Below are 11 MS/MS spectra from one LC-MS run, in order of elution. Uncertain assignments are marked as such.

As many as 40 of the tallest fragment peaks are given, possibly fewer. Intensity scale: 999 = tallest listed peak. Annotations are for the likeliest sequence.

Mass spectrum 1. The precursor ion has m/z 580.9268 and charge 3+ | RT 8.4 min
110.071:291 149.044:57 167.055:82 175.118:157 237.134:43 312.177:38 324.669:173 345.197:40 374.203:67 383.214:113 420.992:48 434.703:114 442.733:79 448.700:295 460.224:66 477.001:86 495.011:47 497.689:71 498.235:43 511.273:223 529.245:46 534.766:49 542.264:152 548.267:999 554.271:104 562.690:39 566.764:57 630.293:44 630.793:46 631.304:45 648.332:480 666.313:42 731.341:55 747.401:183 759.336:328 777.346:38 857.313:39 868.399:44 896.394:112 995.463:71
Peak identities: 175.118 = y1 | 312.177 = y2 | 383.214 = y3 | 511.273 = y4 | 648.332 = y5 | 324.669 = y5++ | 747.401 = y6 | 374.203 = y6++ | 442.733 = y7++ | 345.197 = b1 | 460.224 = b2 | 857.313 = b5 | 497.689 = b6++ | 631.304 = y5-NH3 | 529.245 = b3-H3PO4 | 630.293 = b4-H3PO4 | 759.336 = b5-H3PO4 | 896.394 = b6-H3PO4 | 448.700 = b6-H3PO4++ | 995.463 = b7-H3PO4 | 498.235 = b7-H3PO4++ | 566.764 = b8-H3PO4++ | 630.793 = b9-H3PO4++ | 666.313 = b10-H3PO4++ | 548.267 = parent-H3PO4+++ | 237.134 = internal HV | 110.071 = imm. H
Best match: [TMT6plex]-DDS[Phospho]TEHVHQAHR, 0.85 or [TMT6plex]-DDST[Phospho]EHVHQAHR, 0.15
These differ only in where the modification sits.
Modified residues: a TMT 6/10/11-plex tag on the N-terminus and phosphorylation on S3
Formula: C65[13C]4H107N23[15N]O27P
Backbone bonds with an ion: 9 of 11
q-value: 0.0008
Specificity: one end was not made by the enzyme
Order taken from the database: S3-E5

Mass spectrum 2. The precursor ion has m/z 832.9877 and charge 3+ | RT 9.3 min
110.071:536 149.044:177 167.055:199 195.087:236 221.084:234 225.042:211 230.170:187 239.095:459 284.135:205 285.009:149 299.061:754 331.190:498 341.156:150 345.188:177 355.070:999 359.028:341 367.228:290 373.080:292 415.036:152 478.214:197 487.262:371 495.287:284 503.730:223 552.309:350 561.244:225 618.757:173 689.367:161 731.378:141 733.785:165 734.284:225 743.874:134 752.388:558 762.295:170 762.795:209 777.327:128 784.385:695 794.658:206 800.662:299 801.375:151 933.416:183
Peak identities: 284.135 = y2 | 341.156 = y3 | 478.214 = y4 | 367.228 = b1 | 495.287 = b2 | 552.309 = b3 | 689.367 = b4 | 345.188 = b4++ | 503.730 = b7++ | 561.244 = b8++ | 618.757 = b9++ | 733.785 = b11++ | 762.295 = b12++ | 777.327 = y7-H3PO4 | 933.416 = y9-H3PO4 | 110.071 = imm. H | 230.170 = cleaved tag | 734.284 = b11++ isotope | 762.795 = b12++ isotope
Best match: [TMT6plex]-HQGHSDDDDDDGVS[Phospho]TEHGHQ, 0.50 or [TMT6plex]-HQGHSDDDDDDGVST[Phospho]EHGHQ, 0.50
These differ only in where the modification sits.

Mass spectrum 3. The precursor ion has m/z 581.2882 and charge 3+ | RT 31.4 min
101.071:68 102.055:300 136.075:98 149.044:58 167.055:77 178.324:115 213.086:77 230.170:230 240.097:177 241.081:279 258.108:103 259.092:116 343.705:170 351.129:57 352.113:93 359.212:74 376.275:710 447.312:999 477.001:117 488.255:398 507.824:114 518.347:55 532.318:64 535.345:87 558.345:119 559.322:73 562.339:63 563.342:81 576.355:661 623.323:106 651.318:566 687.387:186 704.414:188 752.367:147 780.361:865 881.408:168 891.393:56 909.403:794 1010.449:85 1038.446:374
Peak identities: 376.275 = y1 | 447.312 = y2 | 576.355 = y3 | 704.414 = y4 | 359.212 = b1 | 488.255 = b2 | 651.318 = b3 | 780.361 = b4 | 909.403 = b5 | 1038.446 = b6 | 558.345 = y3-H2O | 687.387 = y4-NH3 | 343.705 = y4-H2O++ | 891.393 = b5-H2O | 623.323 = a3 | 752.367 = a4 | 881.408 = a5 | 1010.449 = a6 | 240.097 = internal EQ-H2O | 241.081 = internal EE-H2O | 258.108 = internal EQ | 259.092 = internal EE | 101.071 = imm. Q | 102.055 = imm. E | 136.075 = imm. Y | 230.170 = cleaved tag
Best match: [TMT6plex]-EQ[Deamidated]YEEEQEAK[TMT6plex], 0.99
Modified residues: a TMT 6/10/11-plex tag on the N-terminus, deamidation on Q2 and a TMT 6/10/11-plex tag on K10
Formula: C69[13C]8H118N14[15N]2O29
Backbone bonds with an ion: 9 of 9
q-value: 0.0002
Order taken from the database: none

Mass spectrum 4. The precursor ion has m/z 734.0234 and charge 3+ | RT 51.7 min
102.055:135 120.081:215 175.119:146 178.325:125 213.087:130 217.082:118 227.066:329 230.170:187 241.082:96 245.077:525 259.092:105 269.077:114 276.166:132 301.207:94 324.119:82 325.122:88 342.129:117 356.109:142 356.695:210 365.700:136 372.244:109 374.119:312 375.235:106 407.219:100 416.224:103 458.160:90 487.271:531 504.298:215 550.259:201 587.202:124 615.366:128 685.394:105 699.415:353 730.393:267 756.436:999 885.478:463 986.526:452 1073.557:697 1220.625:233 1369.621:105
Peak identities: 175.119 = y1 | 276.166 = y2 | 375.235 = y3 | 699.415 = y6 | 756.436 = y7 | 885.478 = y8 | 986.526 = y9 | 1073.557 = y10 | 1220.625 = y11 | 1369.621 = y12 | 615.366 = b4 | 730.393 = b5 | 365.700 = b5++ | 416.224 = b6++ | 356.695 = b5-H2O++ | 407.219 = b6-H2O++ | 217.082 = internal DT | 102.055 = imm. E | 120.081 = imm. F | 230.170 = cleaved tag
Best match: AADK[TMT6plex]DTC[Methylthio]FSTEGPNLVTR, 0.99
Modified residues: a TMT 6/10/11-plex tag on K4 and methylthio (MMTS) blocking on C7
Formula: C89[13C]4H151N24[15N]O32S2
Backbone bonds with an ion: 12 of 17
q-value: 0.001
Order taken from the database: A1-K4, P13-L15

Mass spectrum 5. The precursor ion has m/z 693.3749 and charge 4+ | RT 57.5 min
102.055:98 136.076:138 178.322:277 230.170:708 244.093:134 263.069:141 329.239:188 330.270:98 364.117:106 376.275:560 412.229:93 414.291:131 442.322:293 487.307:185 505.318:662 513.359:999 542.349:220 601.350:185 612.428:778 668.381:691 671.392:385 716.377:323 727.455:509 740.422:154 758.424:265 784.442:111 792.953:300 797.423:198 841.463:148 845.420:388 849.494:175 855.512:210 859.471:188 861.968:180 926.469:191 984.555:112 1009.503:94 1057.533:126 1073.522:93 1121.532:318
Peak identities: 376.275 = y1 | 505.318 = y2 | 668.381 = y3 | 797.423 = y4 | 926.469 = y5 | 329.239 = b1 | 442.322 = b2 | 513.359 = b3 | 612.428 = b4 | 727.455 = b5 | 855.512 = b6 | 984.555 = b7 | 792.953 = b10++ | 849.494 = b11++ | 487.307 = y2-H2O | 1009.503 = y6-CH4SO | 784.442 = b10-NH3++ | 244.093 = internal N[Deamidated]Q | 601.350 = internal NEK[TMT6plex] | 102.055 = imm. E | 136.076 = imm. Y | 230.170 = cleaved tag
Best match: [TMT6plex]-VLAVN[Deamidated]QENEK[TMT6plex]LM[Oxidation]EEYEK[TMT6plex], 0.95
Modified residues: a TMT 6/10/11-plex tag on the N-terminus, deamidation on N5, a TMT 6/10/11-plex tag on K10, oxidation on M12 and a TMT 6/10/11-plex tag on K17
Formula: C113[13C]12H203N24[15N]3O40S
Backbone bonds with an ion: 14 of 16
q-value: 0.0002
Order taken from the database: N8-K10

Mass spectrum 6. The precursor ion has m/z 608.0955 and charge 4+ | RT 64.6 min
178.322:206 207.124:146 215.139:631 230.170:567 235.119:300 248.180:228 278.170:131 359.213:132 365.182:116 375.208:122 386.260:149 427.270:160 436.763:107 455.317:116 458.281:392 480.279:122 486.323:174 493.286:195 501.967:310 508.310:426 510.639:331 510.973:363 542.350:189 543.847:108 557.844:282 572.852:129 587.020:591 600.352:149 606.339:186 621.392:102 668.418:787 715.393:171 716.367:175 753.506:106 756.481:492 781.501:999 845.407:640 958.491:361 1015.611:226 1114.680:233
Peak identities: 215.139 = y2 | 756.481 = y5 | 427.270 = y6++ | 359.213 = b1 | 458.281 = b2 | 668.418 = b4 | 781.501 = b5 | 1015.611 = b7 | 508.310 = b7++ | 1114.680 = b8 | 557.844 = b8++ | 753.506 = a5 | 207.124 = internal PH-CO | 235.119 = internal PH | 455.317 = internal PK[TMT6plex] | 542.350 = internal PK[TMT6plex]S | 230.170 = cleaved tag
Best match: [TMT6plex]-EVPLLPHVPPTS[Phospho]PPK[TMT6plex]SPV, 0.85 or [TMT6plex]-EVPLLPHVPPT[Phospho]SPPK[TMT6plex]SPV, 0.15
These differ only in where the modification sits.
Modified residues: a TMT 6/10/11-plex tag on the N-terminus, phosphorylation on S12 and a TMT 6/10/11-plex tag on K15
Formula: C105[13C]8H184N23[15N]2O31P
Backbone bonds with an ion: 9 of 17
Specificity: one end was not made by the enzyme
Order taken from the database: P3-L4, P6-H7, P9-S12, P14-S16, P17-V18

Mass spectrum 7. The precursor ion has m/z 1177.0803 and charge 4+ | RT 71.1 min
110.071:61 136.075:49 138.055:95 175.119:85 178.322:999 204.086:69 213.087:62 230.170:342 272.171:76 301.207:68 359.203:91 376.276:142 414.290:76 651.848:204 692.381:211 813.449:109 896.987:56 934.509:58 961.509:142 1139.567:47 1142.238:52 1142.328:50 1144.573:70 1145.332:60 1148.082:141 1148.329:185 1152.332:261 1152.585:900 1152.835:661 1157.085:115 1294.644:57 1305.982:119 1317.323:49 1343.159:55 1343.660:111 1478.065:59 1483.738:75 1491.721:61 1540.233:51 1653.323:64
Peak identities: 175.119 = y1 | 272.171 = y2 | 359.203 = y3 | 301.207 = b1 | 414.290 = b2 | 692.381 = b4 | 934.509 = b6 | 651.848 = b9++ | 896.987 = b13++ | 961.509 = b14++ | 813.449 = y12-H3PO4++ | 1139.567 = y18-H3PO4++ | 1343.159 = y21-H3PO4++ | 1152.332 = parent-H3PO4++++ | 136.075 = imm. Y | 230.170 = cleaved tag | 1152.585 = parent-H3PO4++++ isotope | 1152.835 = parent-H3PO4++++ 2nd isotope | 1343.660 = y21-H3PO4++ isotope
Best match: [TMT6plex]-AIYDIERPDLITYEPFYTSGYEDK[TMT6plex]QERQS[Phospho]LGESPR as its M+1 isotope, 0.55 or [TMT6plex]-AIYDIERPDLITYEPFYTSGYEDK[TMT6plex]QERQSLGES[Phospho]PR as its M+1 isotope, 0.25 or [TMT6plex]-AIYDIERPDLITYEPFYTS[Phospho]GYEDK[TMT6plex]QERQSLGESPR as its M+1 isotope, 0.05 or none of these, 0.15
These differ only in where the modification sits.

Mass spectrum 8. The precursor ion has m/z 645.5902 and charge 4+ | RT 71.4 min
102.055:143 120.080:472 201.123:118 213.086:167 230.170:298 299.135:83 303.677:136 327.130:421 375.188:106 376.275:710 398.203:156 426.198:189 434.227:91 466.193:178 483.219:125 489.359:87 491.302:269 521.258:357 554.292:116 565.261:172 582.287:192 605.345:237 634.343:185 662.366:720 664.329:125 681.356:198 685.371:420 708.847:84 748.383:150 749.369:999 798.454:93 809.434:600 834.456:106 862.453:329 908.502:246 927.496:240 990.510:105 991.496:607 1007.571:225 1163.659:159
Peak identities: 376.275 = y1 | 491.302 = y2 | 605.345 = y3 | 662.366 = y4 | 809.434 = y5 | 908.502 = y6 | 1007.571 = y7 | 1163.659 = y9 | 434.227 = b2 | 521.258 = b3 | 634.343 = b4 | 749.369 = b5 | 862.453 = b6 | 991.496 = b7 | 685.371 = b5-CH4SO | 798.454 = b6-CH4SO | 927.496 = b7-CH4SO | 834.456 = a6 | 201.123 = internal SL | 213.086 = internal PD | 327.130 = internal PDN | 426.198 = internal PDNV | 483.219 = internal PDNVG | 582.287 = internal PDNVGV | 102.055 = imm. E | 120.080 = imm. F | 230.170 = cleaved tag
Best match: [TMT6plex]-GM[Oxidation]SLN[Deamidated]LEPDNVGVVVFGNDK[TMT6plex], 0.99
Modified residues: a TMT 6/10/11-plex tag on the N-terminus, oxidation on M2, deamidation on N5 and a TMT 6/10/11-plex tag on K20
Formula: C107[13C]8H185N25[15N]2O37S
Backbone bonds with an ion: 14 of 19
Order taken from the database: G1-M2, P8-V11, G12-V13

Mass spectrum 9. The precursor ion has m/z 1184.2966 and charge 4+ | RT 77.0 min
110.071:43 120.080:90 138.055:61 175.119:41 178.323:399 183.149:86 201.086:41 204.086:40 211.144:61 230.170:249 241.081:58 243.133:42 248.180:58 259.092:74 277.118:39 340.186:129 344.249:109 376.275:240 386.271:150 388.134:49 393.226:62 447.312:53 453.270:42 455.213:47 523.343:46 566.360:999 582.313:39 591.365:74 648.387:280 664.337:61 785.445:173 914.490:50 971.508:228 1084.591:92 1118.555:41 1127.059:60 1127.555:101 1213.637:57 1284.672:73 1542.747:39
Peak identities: 376.275 = y1 | 447.312 = y2 | 591.365 = y4 | 648.387 = y5 | 785.445 = y6 | 393.226 = y6++ | 914.490 = y7 | 971.508 = y8 | 1084.591 = y9 | 1213.637 = y10 | 1284.672 = y11 | 1542.747 = y13 | 1127.059 = y19++ | 386.271 = b1 | 664.337 = b3 | 566.360 = b3-H3PO4 | 183.149 = internal PL-CO | 201.086 = internal EA | 211.144 = internal PL | 241.081 = internal EE-H2O | 243.133 = internal EL | 259.092 = internal EE | 277.118 = internal FE | 340.186 = internal PLE | 388.134 = internal EEE | 453.270 = internal PLEL | 455.213 = internal ELDP | 582.313 = internal PLELE | 110.071 = imm. H | 120.080 = imm. F | 230.170 = cleaved tag | 1127.555 = y19++ isotope
Best match: [TMT6plex]-RPT[Phospho]PPAS[Phospho]GNEM[Oxidation]TNFAFELDPLELEEEEAELGEHGGSAK[TMT6plex] as its M+1 isotope, 0.45 or [TMT6plex]-RPT[Phospho]PPASGNEM[Oxidation]T[Phospho]NFAFELDPLELEEEEAELGEHGGSAK[TMT6plex] as its M+1 isotope, 0.35 or none of these, 0.20
These differ only in where the modification sits.

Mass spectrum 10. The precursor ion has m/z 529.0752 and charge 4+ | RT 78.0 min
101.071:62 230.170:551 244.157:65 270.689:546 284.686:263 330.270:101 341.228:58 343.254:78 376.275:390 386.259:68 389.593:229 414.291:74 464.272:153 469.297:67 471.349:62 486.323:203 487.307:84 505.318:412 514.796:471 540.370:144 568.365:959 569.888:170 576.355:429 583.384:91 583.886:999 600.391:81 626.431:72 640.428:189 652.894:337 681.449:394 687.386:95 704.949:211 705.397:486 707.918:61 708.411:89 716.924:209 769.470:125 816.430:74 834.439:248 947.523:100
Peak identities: 376.275 = y1 | 505.318 = y2 | 576.355 = y3 | 705.397 = y4 | 834.439 = y5 | 947.523 = y6 | 652.894 = y7++ | 716.924 = y8++ | 343.254 = b1 | 414.291 = b2 | 568.365 = b4 | 681.449 = b5 | 583.886 = b7++ | 640.428 = b8++ | 704.949 = b9++ | 769.470 = b10++ | 487.307 = y2-H2O | 244.157 = y2-H2O++ | 687.386 = y4-H2O | 816.430 = y5-H2O | 707.918 = y8-H2O++ | 708.411 = y8-NH3++ | 540.370 = a4 | 471.349 = internal K[TMT6plex]L | 486.323 = internal QK[TMT6plex] | 600.391 = internal K[TMT6plex]LE | 101.071 = imm. Q | 230.170 = cleaved tag
Best match: [TMT6plex]-LAT[Dehydrated]ALQK[TMT6plex]LEEAEK[TMT6plex], 0.90
Modified residues: a TMT 6/10/11-plex tag on the N-terminus, dehydration on T3, a TMT 6/10/11-plex tag on K7 and a TMT 6/10/11-plex tag on K13
Formula: C87[13C]12H168N19[15N]3O27
Backbone bonds with an ion: 11 of 12
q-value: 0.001
Order taken from the database: T3-A4

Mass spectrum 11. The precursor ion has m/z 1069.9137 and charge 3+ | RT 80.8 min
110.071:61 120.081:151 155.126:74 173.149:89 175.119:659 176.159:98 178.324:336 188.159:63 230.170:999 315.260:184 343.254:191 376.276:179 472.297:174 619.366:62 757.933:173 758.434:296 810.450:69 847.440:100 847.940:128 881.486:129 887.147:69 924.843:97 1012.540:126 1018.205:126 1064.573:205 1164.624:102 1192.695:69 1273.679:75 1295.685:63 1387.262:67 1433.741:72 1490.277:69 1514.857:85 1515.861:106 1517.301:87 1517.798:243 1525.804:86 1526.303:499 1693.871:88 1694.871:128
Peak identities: 175.119 = y1 | 810.450 = y6 | 881.486 = y7 | 1514.857 = y10 | 757.933 = y10++ | 343.254 = b1 | 472.297 = b2 | 619.366 = b3 | 1192.695 = b6 | 1693.871 = b10 | 847.440 = b10++ | 1517.301 = b19++ | 315.260 = a1 | 120.081 = imm. F | 230.170 = cleaved tag | 758.434 = y10++ isotope | 847.940 = b10++ isotope | 1515.861 = y10 isotope | 1517.798 = b19++ isotope | 1694.871 = b10 isotope
Best match: [TMT6plex]-IEFSK[TMT6plex]EQQ[Deamidated]EDFK[TMT6plex]EAFLLFDR, 0.45 or [TMT6plex]-IEFSK[TMT6plex]EQ[Deamidated]QEDFK[TMT6plex]EAFLLFDR, 0.40 or none of these, 0.15
These differ only in where the modification sits.

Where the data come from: The biological source of the sample is Mus musculus. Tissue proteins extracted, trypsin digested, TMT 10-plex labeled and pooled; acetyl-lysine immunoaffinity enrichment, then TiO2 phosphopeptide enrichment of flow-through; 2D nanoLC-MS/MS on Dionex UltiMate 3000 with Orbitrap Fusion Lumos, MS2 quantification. Experimental condition: strain: C57BL/6J; material: quadriceps muscle; extract: TiO2 phosphopeptide enrichment (acetyl-lysine flow-through); sex: female; mixed groups: young, aged, aged + Corylin, pooled reference. Digestion was done with trypsin. Tandem mass spectra were obtained on Orbitrap Fusion Lumos.